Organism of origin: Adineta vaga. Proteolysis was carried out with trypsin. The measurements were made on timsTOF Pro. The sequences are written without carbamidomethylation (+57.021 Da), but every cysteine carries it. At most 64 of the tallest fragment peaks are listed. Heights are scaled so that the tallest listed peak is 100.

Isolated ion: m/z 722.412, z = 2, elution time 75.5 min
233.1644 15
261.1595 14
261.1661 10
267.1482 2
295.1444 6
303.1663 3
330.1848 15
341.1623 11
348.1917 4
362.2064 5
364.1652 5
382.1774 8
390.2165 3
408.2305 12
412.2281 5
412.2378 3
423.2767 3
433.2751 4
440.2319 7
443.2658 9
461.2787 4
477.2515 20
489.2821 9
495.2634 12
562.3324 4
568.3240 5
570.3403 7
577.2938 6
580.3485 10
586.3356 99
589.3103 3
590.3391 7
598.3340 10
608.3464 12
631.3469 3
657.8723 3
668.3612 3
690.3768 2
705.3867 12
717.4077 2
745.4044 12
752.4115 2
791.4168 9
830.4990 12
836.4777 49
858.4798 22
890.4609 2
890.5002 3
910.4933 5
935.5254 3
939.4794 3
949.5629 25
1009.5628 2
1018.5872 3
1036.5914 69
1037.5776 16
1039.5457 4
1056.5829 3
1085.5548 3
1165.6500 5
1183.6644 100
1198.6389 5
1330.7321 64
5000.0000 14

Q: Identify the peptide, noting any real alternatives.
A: IFFSLLHPGWVK - 99%

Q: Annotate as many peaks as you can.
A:
233.1644 → a2
261.1595 → b2
267.1482 → int(FF-CO)
295.1444 → int(FF)
341.1623 → int(PGW)
348.1917 → int(FSL)
362.2064 → y6++
364.1652 → int(FFS-H2O)
382.1774 → int(FFS)
390.2165 → b3-H2O
408.2305 → b3
440.2319 → int(PGWV)
461.2787 → int(FSLL)
477.2515 → b4-H2O
489.2821 → y4
495.2634 → b4
580.3485 → a5
586.3356 → y5
590.3391 → b5-H2O
608.3464 → b5
830.4990 → a7
836.4777 → y7
858.4798 → b7
949.5629 → y8
1018.5872 → y9-H2O
1036.5914 → y9
1165.6500 → y10-H2O
1183.6644 → y10
1198.6389 → b10
1330.7321 → y11

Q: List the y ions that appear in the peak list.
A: y4, y5, y6, y7, y8, y9, y10 and y11.